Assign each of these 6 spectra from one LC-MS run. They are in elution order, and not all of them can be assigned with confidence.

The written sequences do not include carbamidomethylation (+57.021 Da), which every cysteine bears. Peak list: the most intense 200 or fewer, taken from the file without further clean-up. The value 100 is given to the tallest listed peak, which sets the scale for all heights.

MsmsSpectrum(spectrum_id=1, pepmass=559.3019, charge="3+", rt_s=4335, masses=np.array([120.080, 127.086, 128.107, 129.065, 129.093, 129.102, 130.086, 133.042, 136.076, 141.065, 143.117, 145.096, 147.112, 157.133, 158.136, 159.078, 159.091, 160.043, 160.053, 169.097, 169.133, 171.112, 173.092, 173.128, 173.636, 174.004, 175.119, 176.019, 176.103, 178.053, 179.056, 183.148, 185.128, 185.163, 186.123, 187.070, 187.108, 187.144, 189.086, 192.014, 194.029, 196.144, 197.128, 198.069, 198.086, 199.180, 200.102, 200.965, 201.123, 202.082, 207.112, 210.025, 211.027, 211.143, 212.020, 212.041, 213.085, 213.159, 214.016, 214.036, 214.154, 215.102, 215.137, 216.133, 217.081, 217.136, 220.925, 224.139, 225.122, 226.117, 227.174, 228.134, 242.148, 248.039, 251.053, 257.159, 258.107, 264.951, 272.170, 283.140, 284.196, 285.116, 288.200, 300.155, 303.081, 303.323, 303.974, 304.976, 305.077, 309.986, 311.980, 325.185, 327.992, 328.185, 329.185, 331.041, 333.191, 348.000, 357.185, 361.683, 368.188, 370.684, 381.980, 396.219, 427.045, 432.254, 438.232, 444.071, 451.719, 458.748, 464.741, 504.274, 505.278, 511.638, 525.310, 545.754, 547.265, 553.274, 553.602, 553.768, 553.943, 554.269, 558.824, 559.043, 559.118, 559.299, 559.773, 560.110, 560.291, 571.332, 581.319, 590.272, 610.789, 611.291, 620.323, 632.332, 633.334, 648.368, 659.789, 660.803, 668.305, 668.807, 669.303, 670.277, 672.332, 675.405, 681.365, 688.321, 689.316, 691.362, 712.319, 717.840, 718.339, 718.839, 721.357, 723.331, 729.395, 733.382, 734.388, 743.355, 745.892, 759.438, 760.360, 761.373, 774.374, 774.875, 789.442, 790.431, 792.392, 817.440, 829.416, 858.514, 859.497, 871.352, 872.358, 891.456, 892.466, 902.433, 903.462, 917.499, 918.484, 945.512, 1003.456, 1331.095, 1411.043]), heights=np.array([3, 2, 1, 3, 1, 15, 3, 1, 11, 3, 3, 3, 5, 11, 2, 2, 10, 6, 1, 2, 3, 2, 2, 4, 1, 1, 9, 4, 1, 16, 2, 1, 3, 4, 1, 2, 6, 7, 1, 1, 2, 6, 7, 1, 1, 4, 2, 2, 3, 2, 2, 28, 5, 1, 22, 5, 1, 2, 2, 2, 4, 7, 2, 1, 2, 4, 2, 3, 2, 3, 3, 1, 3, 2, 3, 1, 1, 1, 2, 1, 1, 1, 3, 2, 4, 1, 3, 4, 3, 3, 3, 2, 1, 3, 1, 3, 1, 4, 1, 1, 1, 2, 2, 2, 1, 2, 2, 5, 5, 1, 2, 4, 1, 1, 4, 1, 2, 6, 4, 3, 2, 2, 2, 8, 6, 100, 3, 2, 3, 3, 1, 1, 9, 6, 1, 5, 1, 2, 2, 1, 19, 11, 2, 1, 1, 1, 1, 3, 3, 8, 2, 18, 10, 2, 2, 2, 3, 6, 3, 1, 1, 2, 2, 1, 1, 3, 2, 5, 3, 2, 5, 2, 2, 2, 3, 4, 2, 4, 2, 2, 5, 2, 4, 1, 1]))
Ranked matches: unknown

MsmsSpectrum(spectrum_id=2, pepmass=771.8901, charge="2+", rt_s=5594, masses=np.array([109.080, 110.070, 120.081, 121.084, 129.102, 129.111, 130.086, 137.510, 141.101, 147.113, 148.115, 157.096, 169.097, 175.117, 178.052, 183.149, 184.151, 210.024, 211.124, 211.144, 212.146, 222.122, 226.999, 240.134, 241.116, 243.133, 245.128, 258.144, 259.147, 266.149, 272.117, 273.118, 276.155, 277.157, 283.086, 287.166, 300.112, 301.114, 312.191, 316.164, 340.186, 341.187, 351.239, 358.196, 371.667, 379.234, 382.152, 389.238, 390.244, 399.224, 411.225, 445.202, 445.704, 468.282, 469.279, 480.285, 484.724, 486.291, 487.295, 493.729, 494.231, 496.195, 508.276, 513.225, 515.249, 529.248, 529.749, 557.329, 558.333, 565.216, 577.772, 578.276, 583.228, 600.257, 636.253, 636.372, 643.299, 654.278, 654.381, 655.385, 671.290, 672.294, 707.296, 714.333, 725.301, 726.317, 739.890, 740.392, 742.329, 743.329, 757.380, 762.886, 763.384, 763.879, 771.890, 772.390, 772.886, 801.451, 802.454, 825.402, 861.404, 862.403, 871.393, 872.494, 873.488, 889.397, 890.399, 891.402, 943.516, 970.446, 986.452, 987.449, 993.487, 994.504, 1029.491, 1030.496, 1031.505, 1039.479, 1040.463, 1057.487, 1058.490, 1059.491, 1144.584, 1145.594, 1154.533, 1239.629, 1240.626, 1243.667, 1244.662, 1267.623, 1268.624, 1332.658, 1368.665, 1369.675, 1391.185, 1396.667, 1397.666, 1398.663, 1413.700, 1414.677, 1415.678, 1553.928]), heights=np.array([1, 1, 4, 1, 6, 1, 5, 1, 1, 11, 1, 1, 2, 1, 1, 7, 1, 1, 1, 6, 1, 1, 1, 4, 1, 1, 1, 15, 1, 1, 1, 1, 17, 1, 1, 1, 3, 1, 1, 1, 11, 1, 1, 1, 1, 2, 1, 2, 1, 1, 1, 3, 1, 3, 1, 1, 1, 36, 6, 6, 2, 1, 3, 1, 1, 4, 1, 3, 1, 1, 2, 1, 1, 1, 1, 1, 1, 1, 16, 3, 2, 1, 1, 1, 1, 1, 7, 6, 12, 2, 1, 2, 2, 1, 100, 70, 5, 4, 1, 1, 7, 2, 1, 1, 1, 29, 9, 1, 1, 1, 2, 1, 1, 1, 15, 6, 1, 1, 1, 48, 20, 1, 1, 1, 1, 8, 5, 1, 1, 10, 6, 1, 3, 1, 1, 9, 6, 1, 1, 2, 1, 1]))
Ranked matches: not identified

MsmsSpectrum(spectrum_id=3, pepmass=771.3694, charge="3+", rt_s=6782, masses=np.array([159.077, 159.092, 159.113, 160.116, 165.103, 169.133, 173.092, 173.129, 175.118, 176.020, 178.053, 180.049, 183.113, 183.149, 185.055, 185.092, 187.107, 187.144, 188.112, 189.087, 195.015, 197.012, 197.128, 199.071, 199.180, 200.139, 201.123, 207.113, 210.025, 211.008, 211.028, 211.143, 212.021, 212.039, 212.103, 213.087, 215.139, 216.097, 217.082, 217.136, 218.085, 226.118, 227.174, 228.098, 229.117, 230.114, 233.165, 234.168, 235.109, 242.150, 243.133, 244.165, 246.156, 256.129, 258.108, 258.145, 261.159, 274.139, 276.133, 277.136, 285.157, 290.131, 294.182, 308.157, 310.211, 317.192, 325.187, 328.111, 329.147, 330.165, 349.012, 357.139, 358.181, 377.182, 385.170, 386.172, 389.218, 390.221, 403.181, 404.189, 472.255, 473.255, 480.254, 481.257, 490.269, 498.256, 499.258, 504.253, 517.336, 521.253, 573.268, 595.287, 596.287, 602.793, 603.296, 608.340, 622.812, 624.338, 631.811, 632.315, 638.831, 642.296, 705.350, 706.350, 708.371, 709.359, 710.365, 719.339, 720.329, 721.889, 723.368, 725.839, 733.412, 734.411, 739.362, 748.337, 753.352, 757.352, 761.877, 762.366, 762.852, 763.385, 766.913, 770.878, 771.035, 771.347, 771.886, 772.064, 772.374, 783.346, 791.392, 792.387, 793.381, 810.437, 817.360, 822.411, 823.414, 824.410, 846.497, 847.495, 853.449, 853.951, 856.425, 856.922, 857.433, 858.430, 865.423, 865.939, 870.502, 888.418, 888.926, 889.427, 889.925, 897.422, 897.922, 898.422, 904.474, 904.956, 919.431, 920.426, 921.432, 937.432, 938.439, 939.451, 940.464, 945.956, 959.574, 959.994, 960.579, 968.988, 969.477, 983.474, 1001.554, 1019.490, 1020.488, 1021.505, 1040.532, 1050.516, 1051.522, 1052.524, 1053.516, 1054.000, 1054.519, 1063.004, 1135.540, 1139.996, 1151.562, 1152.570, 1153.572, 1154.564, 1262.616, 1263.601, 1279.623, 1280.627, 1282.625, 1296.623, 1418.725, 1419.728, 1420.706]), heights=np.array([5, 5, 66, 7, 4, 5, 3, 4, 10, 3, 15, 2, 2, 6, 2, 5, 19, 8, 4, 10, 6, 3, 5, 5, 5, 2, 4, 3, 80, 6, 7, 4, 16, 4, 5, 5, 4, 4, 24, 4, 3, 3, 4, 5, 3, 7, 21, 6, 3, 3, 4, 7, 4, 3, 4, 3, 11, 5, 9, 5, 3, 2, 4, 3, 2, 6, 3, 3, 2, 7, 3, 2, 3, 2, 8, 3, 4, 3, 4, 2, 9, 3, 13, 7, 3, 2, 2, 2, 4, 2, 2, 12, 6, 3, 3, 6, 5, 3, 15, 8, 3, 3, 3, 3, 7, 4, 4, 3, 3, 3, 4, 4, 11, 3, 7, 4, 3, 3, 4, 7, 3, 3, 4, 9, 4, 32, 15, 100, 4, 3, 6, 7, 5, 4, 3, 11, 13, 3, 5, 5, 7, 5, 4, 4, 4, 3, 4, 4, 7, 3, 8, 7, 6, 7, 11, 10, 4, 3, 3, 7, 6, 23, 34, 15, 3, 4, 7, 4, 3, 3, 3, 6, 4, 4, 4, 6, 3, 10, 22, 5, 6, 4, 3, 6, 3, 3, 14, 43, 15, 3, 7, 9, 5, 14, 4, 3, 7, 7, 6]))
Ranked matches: unknown

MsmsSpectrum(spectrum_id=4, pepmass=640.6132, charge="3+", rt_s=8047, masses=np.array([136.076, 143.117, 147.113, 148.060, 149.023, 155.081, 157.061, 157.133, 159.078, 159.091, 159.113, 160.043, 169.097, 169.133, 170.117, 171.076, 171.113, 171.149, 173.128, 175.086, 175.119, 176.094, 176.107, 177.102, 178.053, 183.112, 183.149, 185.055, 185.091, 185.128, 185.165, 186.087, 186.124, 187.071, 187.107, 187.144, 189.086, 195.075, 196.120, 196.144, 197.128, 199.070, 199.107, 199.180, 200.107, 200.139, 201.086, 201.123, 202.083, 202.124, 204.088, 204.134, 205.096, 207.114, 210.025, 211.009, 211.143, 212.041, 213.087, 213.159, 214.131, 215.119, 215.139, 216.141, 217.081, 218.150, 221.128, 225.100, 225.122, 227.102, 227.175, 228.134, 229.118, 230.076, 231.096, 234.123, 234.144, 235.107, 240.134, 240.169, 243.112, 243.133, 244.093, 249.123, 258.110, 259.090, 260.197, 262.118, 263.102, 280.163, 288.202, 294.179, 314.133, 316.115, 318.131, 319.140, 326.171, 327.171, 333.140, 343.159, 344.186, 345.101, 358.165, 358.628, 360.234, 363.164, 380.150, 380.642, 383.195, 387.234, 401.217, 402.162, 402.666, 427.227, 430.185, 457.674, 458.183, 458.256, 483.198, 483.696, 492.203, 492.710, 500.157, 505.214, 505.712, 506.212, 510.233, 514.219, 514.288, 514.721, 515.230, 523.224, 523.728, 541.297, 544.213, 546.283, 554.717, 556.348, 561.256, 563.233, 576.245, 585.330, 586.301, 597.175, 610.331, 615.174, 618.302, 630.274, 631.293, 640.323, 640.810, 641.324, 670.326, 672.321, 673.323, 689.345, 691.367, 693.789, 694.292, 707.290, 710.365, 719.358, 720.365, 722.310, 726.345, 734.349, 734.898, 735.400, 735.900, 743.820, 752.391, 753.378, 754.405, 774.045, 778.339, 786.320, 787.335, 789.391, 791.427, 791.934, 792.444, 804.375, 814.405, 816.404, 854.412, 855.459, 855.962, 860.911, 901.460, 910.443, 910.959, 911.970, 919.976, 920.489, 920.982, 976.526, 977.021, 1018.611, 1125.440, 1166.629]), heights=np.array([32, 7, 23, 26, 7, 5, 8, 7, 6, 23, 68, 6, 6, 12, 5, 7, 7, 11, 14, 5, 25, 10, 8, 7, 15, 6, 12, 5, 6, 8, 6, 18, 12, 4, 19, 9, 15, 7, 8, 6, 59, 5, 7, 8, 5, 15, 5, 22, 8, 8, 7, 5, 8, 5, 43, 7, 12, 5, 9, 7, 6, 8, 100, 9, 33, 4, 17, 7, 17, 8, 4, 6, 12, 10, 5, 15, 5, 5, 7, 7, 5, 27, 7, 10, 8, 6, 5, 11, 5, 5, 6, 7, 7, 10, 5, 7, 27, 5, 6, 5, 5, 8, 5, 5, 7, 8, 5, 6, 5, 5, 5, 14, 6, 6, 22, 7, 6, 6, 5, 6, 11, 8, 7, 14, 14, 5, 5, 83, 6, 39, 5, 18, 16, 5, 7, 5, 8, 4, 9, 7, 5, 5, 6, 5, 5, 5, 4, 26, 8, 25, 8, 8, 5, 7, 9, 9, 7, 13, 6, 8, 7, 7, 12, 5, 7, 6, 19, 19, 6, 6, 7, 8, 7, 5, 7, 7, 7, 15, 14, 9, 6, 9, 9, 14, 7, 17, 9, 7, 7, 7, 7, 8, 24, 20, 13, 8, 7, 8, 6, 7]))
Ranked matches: no peptide assigned

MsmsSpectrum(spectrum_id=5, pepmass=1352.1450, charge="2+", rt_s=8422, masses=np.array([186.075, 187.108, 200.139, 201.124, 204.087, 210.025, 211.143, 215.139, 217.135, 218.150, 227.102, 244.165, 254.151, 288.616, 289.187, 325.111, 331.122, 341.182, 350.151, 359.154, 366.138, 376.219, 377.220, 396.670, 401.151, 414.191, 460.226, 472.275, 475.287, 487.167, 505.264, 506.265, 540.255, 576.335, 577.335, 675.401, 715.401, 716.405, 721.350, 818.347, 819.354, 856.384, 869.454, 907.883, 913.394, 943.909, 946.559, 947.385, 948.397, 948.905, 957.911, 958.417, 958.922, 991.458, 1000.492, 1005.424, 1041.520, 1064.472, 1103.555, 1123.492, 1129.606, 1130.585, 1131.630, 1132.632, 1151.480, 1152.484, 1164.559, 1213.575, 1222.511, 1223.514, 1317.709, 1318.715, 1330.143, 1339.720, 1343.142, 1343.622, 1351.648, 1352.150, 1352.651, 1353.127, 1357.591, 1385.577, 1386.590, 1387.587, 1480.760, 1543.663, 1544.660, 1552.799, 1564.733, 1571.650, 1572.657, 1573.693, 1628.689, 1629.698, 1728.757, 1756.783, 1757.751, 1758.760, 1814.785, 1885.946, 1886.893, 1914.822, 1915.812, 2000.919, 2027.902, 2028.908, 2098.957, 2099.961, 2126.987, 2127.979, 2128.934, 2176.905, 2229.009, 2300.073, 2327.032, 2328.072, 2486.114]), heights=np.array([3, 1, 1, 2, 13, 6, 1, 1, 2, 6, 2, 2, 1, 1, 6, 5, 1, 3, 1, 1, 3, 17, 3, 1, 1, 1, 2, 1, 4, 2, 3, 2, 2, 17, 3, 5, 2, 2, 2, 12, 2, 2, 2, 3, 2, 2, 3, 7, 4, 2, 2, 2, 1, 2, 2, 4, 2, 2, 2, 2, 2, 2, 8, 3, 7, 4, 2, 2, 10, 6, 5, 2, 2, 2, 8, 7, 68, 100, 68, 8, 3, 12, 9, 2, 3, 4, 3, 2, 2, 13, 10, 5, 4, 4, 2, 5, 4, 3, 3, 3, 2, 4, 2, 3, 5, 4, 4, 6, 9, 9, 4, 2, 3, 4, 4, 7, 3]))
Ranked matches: no peptide assigned

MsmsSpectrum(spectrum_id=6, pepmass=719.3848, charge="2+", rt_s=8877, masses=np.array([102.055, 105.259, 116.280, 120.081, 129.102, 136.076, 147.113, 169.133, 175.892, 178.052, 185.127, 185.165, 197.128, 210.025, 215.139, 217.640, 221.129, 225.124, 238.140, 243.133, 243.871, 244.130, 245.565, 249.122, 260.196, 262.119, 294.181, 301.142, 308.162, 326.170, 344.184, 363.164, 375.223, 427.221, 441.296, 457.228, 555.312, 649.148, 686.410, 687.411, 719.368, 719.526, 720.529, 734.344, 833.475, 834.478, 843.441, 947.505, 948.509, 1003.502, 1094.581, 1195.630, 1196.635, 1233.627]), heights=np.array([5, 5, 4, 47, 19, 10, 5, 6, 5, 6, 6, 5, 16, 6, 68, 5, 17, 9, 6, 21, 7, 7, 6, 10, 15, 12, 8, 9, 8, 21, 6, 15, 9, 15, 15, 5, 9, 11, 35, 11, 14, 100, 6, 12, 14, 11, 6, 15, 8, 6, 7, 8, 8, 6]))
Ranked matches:
#1 IETTKGGSGSYPIK	toss-up
Ion assignments:
y(1): 147.113
y(2): 260.196
y(11): 1094.581
y(12): 1195.630
b(2): 243.133
b(3): 344.184
y(1)-H2O: 129.102
b(2)-H2O: 225.124
b(3)-H2O: 326.170
b(4)-H2O: 427.221
b(5)-H2O: 555.312
a(2): 215.139
imm. E: 102.055
imm. Y: 136.076
y(12) iso1: 1196.635

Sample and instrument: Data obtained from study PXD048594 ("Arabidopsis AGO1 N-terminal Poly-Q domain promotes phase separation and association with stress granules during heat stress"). The sample under study is from Arabidopsis thaliana. The sample: material: seedlings, GFP immunoprecipitate. The peptides result from digestion with trypsin. The measurements were made on Q Exactive Plus.